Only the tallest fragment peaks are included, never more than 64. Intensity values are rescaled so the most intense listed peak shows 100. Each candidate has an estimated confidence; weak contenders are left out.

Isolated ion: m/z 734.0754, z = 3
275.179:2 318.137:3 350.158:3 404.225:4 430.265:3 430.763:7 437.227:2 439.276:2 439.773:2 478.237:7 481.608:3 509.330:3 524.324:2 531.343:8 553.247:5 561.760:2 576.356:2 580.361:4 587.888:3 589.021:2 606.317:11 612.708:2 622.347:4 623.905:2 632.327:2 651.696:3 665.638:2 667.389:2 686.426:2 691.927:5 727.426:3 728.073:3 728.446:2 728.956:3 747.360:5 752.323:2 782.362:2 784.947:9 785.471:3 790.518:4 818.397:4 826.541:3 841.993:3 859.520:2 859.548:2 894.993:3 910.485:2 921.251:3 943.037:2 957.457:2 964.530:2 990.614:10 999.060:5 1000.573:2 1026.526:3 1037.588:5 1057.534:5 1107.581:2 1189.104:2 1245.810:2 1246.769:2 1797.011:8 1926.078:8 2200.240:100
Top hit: VVRGPAPLSLALAHADIDEAGK (fairly confident)
Molecular formula: C97H162N28O30 | Intensity explained: 63% | Backbone bonds with an ion: 12 of 21 | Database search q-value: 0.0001
Annotated peaks: 275.179: y3 | 404.225: y4 | 430.265: b9-18^2 | 430.763: b9-17^2 | 439.276: b9^2 | 478.237: y9^2 | 509.330: b5 | 580.361: b6 | 632.327: y6 | 691.927: b14^2 | 727.426: b15^2 | 728.073: precursor-18^3 | 747.360: y7 | 784.947: b16^2 | 818.397: y8 | 859.520: b9-18 | 894.993: y18^2 | 990.614: b10 | 999.060: b20^2 | 1797.011: b18 | 1926.078: b19 | 2200.240: precursor

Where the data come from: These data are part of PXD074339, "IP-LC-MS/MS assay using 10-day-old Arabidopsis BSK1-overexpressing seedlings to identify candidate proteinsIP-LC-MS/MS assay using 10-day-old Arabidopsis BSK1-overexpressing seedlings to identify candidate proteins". organism=Arabidopsis thaliana. Sample details: material: seedlings; time: 10 days; extract: anti-GFP immunoprecipitation. Proteins were digested with trypsin. Spectra were recorded on timsTOF Pro using CID fragmentation.